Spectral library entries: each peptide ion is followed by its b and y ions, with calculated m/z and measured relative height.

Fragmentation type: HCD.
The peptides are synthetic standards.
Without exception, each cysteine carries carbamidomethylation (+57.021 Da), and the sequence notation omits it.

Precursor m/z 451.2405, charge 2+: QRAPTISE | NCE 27
148.060 420 y1
235.092 999 y2
277.656 30 b5²⁺
285.167 30 b2
334.198 30 b6²⁺
348.177 30 y3
356.204 40 b3
377.714 60 b7²⁺
453.257 20 b4
554.305 470 b5
667.389 879 b6
754.421 260 b7

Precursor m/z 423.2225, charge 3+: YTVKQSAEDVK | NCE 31
147.113 789 y1
246.181 999 y2
265.118 184 b2
361.208 131 y3
452.740 447 y8²⁺
490.251 184 y4
492.282 26 b4
502.275 158 y9²⁺
552.798 237 y10²⁺
561.288 158 y5
620.340 26 b5
648.320 289 y6
707.372 26 b6
776.378 315 y7
904.473 184 y8

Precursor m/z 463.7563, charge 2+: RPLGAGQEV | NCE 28
118.086 280 y1
247.129 80 y2
254.161 90 b2
276.666 50 b6²⁺
340.696 180 b7²⁺
367.245 150 b3
405.217 250 b8²⁺
424.267 80 b4
495.304 400 b5
552.325 290 b6
673.352 10 y7
680.384 999 b7
809.426 679 b8